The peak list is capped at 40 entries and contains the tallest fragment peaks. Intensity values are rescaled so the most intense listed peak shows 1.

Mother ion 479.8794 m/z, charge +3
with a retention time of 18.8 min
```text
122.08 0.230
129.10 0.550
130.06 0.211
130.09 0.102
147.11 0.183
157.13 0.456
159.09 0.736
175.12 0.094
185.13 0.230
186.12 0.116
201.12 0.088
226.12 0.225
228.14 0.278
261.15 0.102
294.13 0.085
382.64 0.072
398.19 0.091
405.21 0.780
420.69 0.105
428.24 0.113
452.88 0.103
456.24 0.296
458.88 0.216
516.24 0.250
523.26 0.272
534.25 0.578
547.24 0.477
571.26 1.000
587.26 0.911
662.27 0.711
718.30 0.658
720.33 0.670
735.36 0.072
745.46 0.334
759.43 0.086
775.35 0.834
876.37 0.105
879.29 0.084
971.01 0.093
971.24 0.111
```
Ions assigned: 147.11 (y1), 261.15 (y2), 405.21 (y4), 534.25 (y5), 720.33 (y6), 228.14 (b2), 456.24 (b4), 571.26 (b5), 718.30 (b6), 129.10 (y1-18), 130.09 (y1-17), 516.24 (y5-18), 428.24 (a4), 159.09 (Imm-W)
Likeliest peptide: RAPMDM(ox)WESGNK [more likely than not, 75%] / RAPM(ox)DMWESGNK [less likely, 25%]
The site of the modification is ambiguous.
Protein's organism: Spironucleus salmonicida

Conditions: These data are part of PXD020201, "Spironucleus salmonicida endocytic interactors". Organism of origin: Spironucleus salmonicida. Sample details: extract: native anti-HA co-immunoprecipitation eluate. enzyme=trypsin. Spectra were acquired on Orbitrap Fusion Lumos.